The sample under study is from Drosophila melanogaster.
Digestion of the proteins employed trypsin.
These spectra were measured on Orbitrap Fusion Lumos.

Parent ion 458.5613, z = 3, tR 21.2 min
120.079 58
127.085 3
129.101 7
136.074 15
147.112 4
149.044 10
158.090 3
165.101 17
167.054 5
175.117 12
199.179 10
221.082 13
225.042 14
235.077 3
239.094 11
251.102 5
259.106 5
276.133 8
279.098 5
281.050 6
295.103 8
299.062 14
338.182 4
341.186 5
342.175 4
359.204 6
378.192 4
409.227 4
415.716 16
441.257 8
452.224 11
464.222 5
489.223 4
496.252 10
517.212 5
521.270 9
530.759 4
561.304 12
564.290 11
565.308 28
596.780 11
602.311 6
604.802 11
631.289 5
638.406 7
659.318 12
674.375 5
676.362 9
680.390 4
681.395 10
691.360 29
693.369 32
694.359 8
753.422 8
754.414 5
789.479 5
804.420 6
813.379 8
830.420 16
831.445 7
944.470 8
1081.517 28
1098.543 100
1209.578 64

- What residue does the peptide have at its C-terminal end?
  Arginine, written R.

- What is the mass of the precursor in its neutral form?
  Result 1372.662 Da; calc: (m/z − 1.00728) × 3.

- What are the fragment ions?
  175.12 is y1 +R, 338.18 is y2 +Y, 452.22 is y3 +N, 565.31 is y4 +I, 693.37 is y5 +Q, 830.42 is y6 +H, 415.72 is y6++, 944.47 is y7 +N, 521.27 is y8++ +P, 1098.54 is y9 +G, 276.13 is b2 +FQ, 158.09 is y1-NH3, 464.22 is y7-NH3++, 1081.52 is y9-NH3, 1209.58 is y10-NH3, 259.11 is b2-NH3, 120.08 is imm. F, 136.07 is imm. Y

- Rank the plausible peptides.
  {"FQGPNHQINYR": 0.99}

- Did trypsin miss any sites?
  No missed cleavages.

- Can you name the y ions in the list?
  y1, y2, y3, y4, y5, y6, y7, y8 and y9.

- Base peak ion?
  m/z 1098.543 corresponds to y9, i.e. the last 9 residues (GPNHQINYR), charge 1+.